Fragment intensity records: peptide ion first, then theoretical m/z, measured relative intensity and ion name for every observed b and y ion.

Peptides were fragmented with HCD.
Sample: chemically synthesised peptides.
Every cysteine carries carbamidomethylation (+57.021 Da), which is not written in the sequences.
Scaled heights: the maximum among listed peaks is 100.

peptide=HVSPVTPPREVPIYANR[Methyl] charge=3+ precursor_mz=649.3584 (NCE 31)
m/z=189.135, I=2 (y1)
m/z=237.135, I=26 (b2)
m/z=324.167, I=4 (b3)
m/z=663.370, I=4 (y11^2)
m/z=713.894, I=2 (y12^2)
m/z=747.415, I=2 (y6)
m/z=763.428, I=1 (y13^2)
m/z=811.954, I=26 (y14^2)
m/z=846.483, I=4 (y7)
m/z=855.470, I=100 (y15^2)
m/z=905.005, I=21 (y16^2)

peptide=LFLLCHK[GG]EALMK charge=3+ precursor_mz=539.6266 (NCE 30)
m/z=147.113, I=13 (y1)
m/z=261.160, I=26 (b2)
m/z=278.153, I=10 (y2)
m/z=374.244, I=5 (b3)
m/z=391.237, I=3 (y3)
m/z=417.231, I=1 (y6^2)
m/z=462.274, I=4 (y4)
m/z=485.761, I=6 (y7^2)
m/z=565.776, I=23 (y8^2)
m/z=591.317, I=4 (y5)
m/z=613.821, I=2 (b9^2)
m/z=622.318, I=36 (y9^2)
m/z=647.359, I=7 (b5)
m/z=678.860, I=100 (y10^2)
m/z=752.394, I=55 (y11^2)
m/z=833.455, I=8 (y6)
m/z=970.514, I=6 (y7)
m/z=1130.545, I=6 (y8)
m/z=1226.635, I=1 (b9)

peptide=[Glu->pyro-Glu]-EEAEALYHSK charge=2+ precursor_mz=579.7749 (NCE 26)
m/z=147.113, I=9 (y1)
m/z=234.145, I=42 (y2)
m/z=241.082, I=19 (b2)
m/z=312.119, I=63 (b3)
m/z=359.698, I=8 (y6^2)
m/z=371.204, I=53 (y3)
m/z=424.219, I=19 (y7^2)
m/z=441.162, I=67 (b4)
m/z=459.738, I=51 (y8^2)
m/z=512.199, I=73 (b5)
m/z=524.259, I=2 (y9^2)
m/z=534.267, I=100 (y4)
m/z=625.283, I=21 (b6)
m/z=647.351, I=69 (y5)
m/z=718.388, I=87 (y6)
m/z=788.346, I=3 (b7)
m/z=847.431, I=16 (y7)
m/z=918.468, I=7 (y8)
m/z=925.405, I=9 (b8)
m/z=1012.437, I=4 (b9)

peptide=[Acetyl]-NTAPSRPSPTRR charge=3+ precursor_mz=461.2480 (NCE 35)
m/z=175.119, I=48 (y1)
m/z=258.108, I=25 (b2)
m/z=329.146, I=2 (b3)
m/z=357.206, I=4 (y6^2)
m/z=478.773, I=3 (y8^2)
m/z=527.299, I=100 (y9^2)
m/z=529.320, I=2 (y4)
m/z=562.818, I=23 (y10^2)
m/z=613.342, I=21 (y11^2)
m/z=713.405, I=6 (y6)

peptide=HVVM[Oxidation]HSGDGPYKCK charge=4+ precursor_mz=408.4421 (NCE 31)
m/z=147.113, I=36 (y1)
m/z=237.135, I=58 (b2)
m/z=307.143, I=100 (y2)
m/z=310.652, I=18 (b5^2)
m/z=336.203, I=24 (b3)
m/z=348.181, I=39 (y5^2)
m/z=354.168, I=17 (b6^2)
m/z=376.692, I=80 (y6^2)
m/z=383.510, I=18 (y10^3)
m/z=435.238, I=46 (y3)
m/z=440.193, I=21 (b8^2)
m/z=462.716, I=25 (y8^2)
m/z=468.703, I=79 (b9^2)
m/z=483.238, I=25 (b4)
m/z=506.232, I=64 (y9^2)
m/z=574.761, I=21 (y10^2)
m/z=598.302, I=54 (y4)
m/z=752.376, I=17 (y6)
m/z=924.424, I=11 (y8)

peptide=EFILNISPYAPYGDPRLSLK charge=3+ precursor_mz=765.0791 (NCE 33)
m/z=147.113, I=4 (y1)
m/z=260.197, I=2 (y2)
m/z=277.118, I=47 (b2)
m/z=357.237, I=8 (y6^2)
m/z=390.202, I=17 (b3)
m/z=503.286, I=2 (b4)
m/z=524.793, I=1 (y9^2)
m/z=573.319, I=18 (y10^2)
m/z=608.838, I=11 (y11^2)
m/z=617.329, I=3 (b5)
m/z=690.370, I=2 (y12^2)
m/z=713.467, I=100 (y6)
m/z=730.413, I=3 (b6)
m/z=738.896, I=18 (y13^2)
m/z=782.412, I=14 (y14^2)
m/z=838.954, I=1 (y15^2)
m/z=885.515, I=4 (y8)
m/z=895.975, I=3 (y16^2)
m/z=952.517, I=2 (y17^2)
m/z=1017.520, I=3 (b18^2)
m/z=1048.579, I=5 (y9)
m/z=1145.631, I=46 (y10)
m/z=1216.668, I=8 (y11)
m/z=1379.732, I=3 (y12)
m/z=1476.785, I=7 (y13)
m/z=1563.817, I=2 (y14)